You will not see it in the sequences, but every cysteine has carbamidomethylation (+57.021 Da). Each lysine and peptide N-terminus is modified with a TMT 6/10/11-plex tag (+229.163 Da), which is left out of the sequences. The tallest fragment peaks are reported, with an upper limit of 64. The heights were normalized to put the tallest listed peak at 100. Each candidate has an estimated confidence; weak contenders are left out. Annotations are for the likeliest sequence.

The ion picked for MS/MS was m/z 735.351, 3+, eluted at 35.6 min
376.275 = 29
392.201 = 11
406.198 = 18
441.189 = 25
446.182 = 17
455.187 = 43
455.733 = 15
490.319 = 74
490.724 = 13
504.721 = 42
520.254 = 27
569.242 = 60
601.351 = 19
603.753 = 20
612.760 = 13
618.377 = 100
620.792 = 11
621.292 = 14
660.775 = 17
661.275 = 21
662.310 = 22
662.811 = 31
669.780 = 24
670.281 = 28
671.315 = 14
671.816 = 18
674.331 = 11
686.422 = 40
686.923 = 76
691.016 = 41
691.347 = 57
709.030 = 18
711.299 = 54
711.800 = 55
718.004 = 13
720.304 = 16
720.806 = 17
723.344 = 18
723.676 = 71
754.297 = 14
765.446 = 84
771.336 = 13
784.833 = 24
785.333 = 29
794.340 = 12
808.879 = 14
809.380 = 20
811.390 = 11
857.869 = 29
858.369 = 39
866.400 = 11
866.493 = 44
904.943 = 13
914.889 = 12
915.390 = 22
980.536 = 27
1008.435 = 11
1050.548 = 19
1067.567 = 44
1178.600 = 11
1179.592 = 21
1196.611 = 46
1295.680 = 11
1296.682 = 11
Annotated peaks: 376.275: y1 | 406.198: b6-H3PO4 2+ | 446.182: b6-H2O 2+ | 455.187: b6 2+ | 455.733: b7-H3PO4 2+ | 490.319: y2 | 504.721: b7 2+ | 520.254: b8-H3PO4 2+ | 569.242: b8 2+ | 601.351: y3-NH3 | 603.753: b9-H2O 2+ | 612.760: b9 2+ | 618.377: y3 | 620.792: b10-H3PO4 2+ | 621.292: b10-H3PO4 2+ isotope | 660.775: b10-H2O 2+ | 661.275: b10-H2O 2+ isotope | 669.780: b10 2+ | 670.281: b10 2+ isotope | 671.315: b11-H3PO4 2+ | 671.816: b11-H3PO4 2+ isotope | 674.331: b5-H3PO4 | 711.299: b11-H2O 2+ | 711.800: b11-H2O 2+ isotope | 720.304: b11 2+ | 720.806: b11 2+ isotope | 754.297: b5-H2O | 765.446: y4 | 784.833: b12-H2O 2+ | 785.333: b12-H2O 2+ isotope | 808.879: b13-H3PO4 2+ | 809.380: b13-H3PO4 2+ isotope | 811.390: b6-H3PO4 | 857.869: b13 2+ | 858.369: b13 2+ isotope | 866.493: y5 | 914.889: b14 2+ | 915.390: b14 2+ isotope | 980.536: y6 | 1008.435: b7 | 1050.548: y7-NH3 | 1067.567: y7 | 1178.600: y8-H2O | 1179.592: y8-NH3 | 1196.611: y8 | 1295.680: y9 | 1296.682: y9 isotope
Assignment: S[Phospho]SSNSHVESNTFQNK (confidence 0.60) or SSS[Phospho]NSHVESNTFQNK (confidence 0.20) or SS[Phospho]SNSHVESNTFQNK (confidence 0.15)
The site of the modification is ambiguous.
From protein: Uncharacterized protein (PF3D7_1353100, Q8IDG9)

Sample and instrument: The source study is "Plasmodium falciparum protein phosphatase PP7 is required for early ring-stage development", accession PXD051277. Source organism: Plasmodium falciparum 3D7. The sample: strain: 3D7 DiCre PP7-HA:loxP; material: schizonts (saponin-lysed parasite pellet); medium: RPMI 1640 with Albumax II in human erythrocytes; extract: SMOAC phosphopeptide enrichment, basic reversed-phase fractionation; tmt channels: vehicle (DMSO) vs rapamycin-induced PP7 disruption, 5 each; fraction: fraction 4. Proteins were proteolysed with trypsin. Instrument used: Orbitrap Eclipse. Fragmentation used: CID.